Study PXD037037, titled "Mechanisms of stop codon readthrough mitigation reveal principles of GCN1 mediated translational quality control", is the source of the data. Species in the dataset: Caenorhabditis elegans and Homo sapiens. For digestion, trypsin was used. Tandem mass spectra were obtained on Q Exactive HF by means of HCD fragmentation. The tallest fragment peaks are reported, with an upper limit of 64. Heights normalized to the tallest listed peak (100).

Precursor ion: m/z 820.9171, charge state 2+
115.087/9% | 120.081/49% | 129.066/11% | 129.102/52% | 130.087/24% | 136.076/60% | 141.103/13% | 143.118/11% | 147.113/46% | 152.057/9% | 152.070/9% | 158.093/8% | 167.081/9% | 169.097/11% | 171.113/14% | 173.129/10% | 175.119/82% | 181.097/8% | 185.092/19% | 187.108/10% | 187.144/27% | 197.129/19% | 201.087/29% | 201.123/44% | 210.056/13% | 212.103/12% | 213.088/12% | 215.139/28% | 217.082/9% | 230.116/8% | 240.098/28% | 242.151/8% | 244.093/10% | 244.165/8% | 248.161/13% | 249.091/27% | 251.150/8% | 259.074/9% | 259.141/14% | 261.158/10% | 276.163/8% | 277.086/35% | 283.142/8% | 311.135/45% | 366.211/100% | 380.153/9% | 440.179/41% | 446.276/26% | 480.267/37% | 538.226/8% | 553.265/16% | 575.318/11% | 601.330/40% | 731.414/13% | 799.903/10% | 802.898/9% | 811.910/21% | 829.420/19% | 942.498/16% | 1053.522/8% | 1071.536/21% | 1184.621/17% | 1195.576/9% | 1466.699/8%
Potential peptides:
  [-17.0265]-QQAELEIDREGLTR (0.99)
Mods: cyclisation to pyroglutamate on the N-terminus | Molecular formula: C68H113N21O26 | Error: +1.9 ppm | Intensity explained: 37% | Backbone bonds with an ion: 10 of 13 | From protein: Vacuolar protein sorting-associated protein 13 (vps-13a, Q94010) | Neutral mass: 1639.820 Da | Order not fixed by the main ion series: Q1-Q2, I7-D8, G11-L12
Assigned peaks:
y1 175.119
b3 311.135
b4 440.179
y10++ 601.330
y8++ 480.267
b2 240.098
y4 446.276
precursor-H2O++ 811.910
y9-NH3 1071.536
y7-NH3 829.420
y10-NH3 1184.621
y8-NH3 942.498
b5 553.265
y2-NH3 259.141
y6 731.414
a2 212.103
y5 575.318
b10 1195.576
y1-NH3 158.093
y2 276.163
b13 1466.699
a3 283.142